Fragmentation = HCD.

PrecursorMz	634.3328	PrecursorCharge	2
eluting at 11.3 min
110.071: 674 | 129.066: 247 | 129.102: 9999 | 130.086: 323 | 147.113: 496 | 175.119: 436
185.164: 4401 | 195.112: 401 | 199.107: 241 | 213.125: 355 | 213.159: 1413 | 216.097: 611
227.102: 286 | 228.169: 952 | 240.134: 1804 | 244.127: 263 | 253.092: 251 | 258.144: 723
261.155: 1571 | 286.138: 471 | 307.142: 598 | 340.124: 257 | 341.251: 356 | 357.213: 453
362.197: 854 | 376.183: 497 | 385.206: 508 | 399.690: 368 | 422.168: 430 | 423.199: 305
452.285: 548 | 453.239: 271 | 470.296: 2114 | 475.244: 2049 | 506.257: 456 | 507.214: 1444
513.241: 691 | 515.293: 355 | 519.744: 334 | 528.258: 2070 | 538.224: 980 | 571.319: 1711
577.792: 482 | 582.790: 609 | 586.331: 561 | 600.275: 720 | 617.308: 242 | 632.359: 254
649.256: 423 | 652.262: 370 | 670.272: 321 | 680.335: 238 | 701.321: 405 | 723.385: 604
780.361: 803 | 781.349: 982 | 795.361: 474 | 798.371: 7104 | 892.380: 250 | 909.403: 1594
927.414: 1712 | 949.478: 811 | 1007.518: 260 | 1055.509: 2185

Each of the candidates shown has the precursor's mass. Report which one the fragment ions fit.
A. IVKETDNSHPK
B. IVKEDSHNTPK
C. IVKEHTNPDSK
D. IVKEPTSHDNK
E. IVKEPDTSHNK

D - IVKEPTSHDNK. The counts of b and y ions that match are 10 for A, 10 for B, 10 for C, 16 for D and 13 for E.

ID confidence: very strong
Peaks accounted for:
- 129.102: y1-H2O
- 798.371: y7
- 185.164: a2
- 1055.509: y9
- 470.296: b4
- 528.258: y9^2+
- 240.134: int KE-H2O
- 927.414: y8
- 909.403: y8-H2O
- 261.155: y2
- 213.159: b2
- 781.349: y7-NH3
- 538.224: int PTSHD
- 228.169: int VK
- 780.361: y7-H2O
- 258.144: int KE
- 600.275: y5
- 513.241: y4
- 110.071: imm(H)
- 452.285: b4-H2O
- 376.183: y3
- 147.113: y1
- 577.792: y10^2+
- 286.138: int PTS
- 357.213: int VKE
- 701.321: y6
- 399.690: y7^2+
- 341.251: b3
- 519.744: y9-NH3^2+
- 130.086: y1-NH3
- 423.199: int PTSH
- 227.102: int EP
- 244.127: y2-NH3
- 1007.518: b9
- 340.124: int SHD
- 253.092: int HD
- 199.107: int PT